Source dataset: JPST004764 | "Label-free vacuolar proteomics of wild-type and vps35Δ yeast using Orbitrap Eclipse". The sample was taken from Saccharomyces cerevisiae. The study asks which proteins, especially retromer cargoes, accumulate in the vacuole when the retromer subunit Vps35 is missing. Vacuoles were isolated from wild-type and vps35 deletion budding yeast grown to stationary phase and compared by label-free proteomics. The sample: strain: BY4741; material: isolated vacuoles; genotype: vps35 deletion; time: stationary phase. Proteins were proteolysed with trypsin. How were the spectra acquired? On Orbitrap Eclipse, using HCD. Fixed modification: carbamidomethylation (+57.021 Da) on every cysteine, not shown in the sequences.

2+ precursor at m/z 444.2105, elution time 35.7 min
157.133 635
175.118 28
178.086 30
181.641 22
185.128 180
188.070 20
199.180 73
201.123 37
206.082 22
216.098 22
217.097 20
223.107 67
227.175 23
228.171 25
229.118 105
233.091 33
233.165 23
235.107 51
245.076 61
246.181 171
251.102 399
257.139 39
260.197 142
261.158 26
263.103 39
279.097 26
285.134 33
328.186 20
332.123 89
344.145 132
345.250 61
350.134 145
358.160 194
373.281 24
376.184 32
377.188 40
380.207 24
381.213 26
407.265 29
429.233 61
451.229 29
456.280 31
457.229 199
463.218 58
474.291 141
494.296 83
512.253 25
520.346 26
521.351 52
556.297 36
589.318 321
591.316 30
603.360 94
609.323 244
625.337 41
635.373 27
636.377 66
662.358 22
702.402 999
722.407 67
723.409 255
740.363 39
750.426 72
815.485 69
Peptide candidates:
1. DYDSFLK (0.95)
PTMs: none; Theoretical neutral mass: 886.4072 Da; Precursor error: -0.9 ppm; Share of listed intensity explained: 15%; Bonds covered: 4 of 6; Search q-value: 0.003; Protein match: Intermembrane lipid transfer protein VPS13 (VPS13, Q07878); Observed mass: 886.406 Da
Fragment annotation:
  251.102 a2
  260.197 y2
  279.097 b2
  407.265 y3
  494.296 y4
  591.316 y5-H2O
  609.323 y5